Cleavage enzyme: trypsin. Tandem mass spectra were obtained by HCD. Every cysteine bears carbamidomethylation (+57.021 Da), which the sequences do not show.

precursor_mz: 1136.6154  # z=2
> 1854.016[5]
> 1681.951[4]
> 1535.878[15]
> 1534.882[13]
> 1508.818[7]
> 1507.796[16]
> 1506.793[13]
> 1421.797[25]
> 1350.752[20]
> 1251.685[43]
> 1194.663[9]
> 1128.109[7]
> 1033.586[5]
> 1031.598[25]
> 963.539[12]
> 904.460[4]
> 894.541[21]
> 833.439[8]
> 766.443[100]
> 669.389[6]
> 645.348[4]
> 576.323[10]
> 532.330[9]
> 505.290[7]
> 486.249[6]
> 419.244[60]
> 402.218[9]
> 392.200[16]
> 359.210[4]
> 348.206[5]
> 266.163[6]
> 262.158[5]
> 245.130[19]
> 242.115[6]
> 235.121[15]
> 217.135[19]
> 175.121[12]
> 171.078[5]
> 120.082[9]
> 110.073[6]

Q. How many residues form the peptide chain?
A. Residue count: 20.

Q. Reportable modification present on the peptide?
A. No, there is none to report.

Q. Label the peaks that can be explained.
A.
ion	m/z
imm(H)	110.07
imm(F)	120.08
b2-18	171.08
y1	175.12
int(PF-28)	217.14
int(PH)	235.12
b3-18	242.12
int(PF)	245.13
int(HK)	266.16
int(PHI)	348.21
int(PFF)	392.20
y3-17	402.22
y3	419.24
int(GYHK)	486.25
y4	532.33
int(PFFLA)	576.32
y5	669.39
y6	766.44
y7	894.54
b9-18	904.46
y16^2	963.54
y8	1031.60
parent-17^2	1128.11
y9	1194.66
y10	1251.69
y11	1350.75
y12	1421.80
b14	1506.79
b14 isotope	1507.80
y13	1534.88
y13 isotope	1535.88
y14	1681.95

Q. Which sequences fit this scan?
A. TSASPFFLAVGYHKPHIPFR
P(correct): 0.99

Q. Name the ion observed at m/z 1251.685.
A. Peak at m/z 1251.685, assigned y10: the last 10 residues (GYHKPHIPFR), charge 1+.

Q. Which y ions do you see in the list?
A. y1, y3, y4, y5, y6, y7, y8, y9, y10, y11, y12, y13, y14 and y16.

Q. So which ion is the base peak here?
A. At m/z 766.443 the ion is y6, which denotes the last 6 residues (PHIPFR), charge 1+.

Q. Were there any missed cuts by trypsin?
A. It has none.